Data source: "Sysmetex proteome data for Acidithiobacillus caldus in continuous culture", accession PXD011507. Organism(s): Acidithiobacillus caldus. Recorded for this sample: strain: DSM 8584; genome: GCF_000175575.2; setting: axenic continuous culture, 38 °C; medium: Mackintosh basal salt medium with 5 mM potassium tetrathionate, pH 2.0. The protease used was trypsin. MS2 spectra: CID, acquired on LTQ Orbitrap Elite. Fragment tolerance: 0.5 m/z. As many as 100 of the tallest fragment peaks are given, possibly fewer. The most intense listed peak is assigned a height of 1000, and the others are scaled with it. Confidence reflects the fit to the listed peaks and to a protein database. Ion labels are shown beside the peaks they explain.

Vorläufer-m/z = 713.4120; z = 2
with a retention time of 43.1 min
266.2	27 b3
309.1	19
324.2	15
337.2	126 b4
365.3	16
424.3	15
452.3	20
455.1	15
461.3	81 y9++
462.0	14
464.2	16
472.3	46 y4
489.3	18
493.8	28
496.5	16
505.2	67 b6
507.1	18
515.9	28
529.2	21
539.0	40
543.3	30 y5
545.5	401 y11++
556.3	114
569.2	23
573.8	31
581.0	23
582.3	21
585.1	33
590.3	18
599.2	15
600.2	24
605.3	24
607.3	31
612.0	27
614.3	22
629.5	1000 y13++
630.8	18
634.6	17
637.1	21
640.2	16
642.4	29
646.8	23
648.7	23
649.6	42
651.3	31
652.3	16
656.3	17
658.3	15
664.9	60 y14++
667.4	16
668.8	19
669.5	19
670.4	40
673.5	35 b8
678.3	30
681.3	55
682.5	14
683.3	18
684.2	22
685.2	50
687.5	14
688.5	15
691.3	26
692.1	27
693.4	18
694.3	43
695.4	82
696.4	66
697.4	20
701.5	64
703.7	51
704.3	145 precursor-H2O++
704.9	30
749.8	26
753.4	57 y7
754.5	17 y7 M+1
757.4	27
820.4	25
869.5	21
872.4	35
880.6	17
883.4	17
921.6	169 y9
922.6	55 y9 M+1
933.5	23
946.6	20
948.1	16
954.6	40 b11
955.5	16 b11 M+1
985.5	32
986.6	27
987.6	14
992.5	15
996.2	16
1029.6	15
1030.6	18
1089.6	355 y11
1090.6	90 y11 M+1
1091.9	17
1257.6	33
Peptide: PAPAPAPAPIAPVEK
Estimated confidence: secure
Other possibilities: nothing close
Modified residues: none; Chemical formula: C67H108N16O18; Calculated mass: 1424.8028 Da; Precursor error: +4.7 ppm; Explained intensity: 57%; Bonds covered: 8 of 14; Peptide ends: one end was not made by the enzyme; Residues whose order the peaks leave open: P5-A6, P7-A8, P9-I10, P12-K15